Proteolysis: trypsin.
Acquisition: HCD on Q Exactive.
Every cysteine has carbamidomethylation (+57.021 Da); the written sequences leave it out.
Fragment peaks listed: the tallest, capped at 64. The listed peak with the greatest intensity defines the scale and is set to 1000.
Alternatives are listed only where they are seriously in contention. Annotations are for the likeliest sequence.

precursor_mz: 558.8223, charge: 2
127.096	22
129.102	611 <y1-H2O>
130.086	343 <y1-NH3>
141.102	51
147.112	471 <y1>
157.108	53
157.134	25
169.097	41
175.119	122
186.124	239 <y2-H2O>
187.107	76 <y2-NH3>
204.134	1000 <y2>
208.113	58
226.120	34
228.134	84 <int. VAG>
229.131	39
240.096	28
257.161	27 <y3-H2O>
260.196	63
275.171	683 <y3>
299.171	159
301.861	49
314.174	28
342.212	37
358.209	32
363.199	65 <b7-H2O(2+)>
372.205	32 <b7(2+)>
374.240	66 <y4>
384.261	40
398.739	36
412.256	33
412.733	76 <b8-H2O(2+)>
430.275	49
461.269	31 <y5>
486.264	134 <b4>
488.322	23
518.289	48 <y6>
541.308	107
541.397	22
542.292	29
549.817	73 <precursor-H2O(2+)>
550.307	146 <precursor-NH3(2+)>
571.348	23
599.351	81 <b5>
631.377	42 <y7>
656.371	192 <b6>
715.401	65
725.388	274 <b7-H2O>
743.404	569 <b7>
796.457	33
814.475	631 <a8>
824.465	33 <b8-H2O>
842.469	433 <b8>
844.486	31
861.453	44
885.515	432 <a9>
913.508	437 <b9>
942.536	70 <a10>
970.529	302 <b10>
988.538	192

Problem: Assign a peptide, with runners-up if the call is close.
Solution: RVTELGSVAGK
P(correct): 99%
Runners-up: -

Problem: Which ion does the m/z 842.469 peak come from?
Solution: Peak m/z 842.469 -> b8: the first 8 residues (RVTELGSV), charge 1+.

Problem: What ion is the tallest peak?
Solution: You are looking at y2 at m/z 204.134, which corresponds to the last 2 residues (GK), charge 1+.